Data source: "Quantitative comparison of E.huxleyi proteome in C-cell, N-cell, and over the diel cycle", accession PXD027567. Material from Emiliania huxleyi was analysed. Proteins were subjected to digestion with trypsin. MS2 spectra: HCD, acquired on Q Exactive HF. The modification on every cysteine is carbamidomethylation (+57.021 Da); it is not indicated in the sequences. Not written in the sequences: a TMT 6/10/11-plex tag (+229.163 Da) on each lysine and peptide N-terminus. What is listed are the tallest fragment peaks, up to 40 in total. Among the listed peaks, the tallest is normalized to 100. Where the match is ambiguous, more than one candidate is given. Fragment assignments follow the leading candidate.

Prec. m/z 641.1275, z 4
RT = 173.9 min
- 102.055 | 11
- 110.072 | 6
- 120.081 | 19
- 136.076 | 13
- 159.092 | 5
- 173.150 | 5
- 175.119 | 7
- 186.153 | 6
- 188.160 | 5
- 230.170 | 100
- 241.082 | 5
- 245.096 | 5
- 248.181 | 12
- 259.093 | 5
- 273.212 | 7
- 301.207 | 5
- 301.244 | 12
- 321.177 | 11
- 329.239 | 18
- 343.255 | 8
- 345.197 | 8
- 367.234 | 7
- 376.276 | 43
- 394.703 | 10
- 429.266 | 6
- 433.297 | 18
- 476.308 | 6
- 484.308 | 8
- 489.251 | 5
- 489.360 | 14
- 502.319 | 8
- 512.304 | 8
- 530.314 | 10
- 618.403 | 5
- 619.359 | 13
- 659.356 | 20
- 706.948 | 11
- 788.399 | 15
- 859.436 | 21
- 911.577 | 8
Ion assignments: [(230.170, "intact tag"), (376.276, "y1+"), (859.436, "b7+"), (659.356, "b5+"), (788.399, "b6+"), (489.360, "y2+"), (102.055, "imm E"), (530.314, "b4+"), (502.319, "a4+"), (911.577, "y6-CH4SO+"), (512.304, "b4-H2O+"), (273.212, "a1+"), (429.266, "b3+"), (301.207, "b1+"), (618.403, "y3+")]
What it could be:
* AAGTEEALLGSKPM[Oxidation]LEIK, probability 99%
Elemental formula: C105[13C]12H200N23[15N]3O34S
Theoretical neutral mass: 2560.4755 Da
Error: +2.1 ppm
Matched intensity: 55%
Cleavages seen: 9 of 17
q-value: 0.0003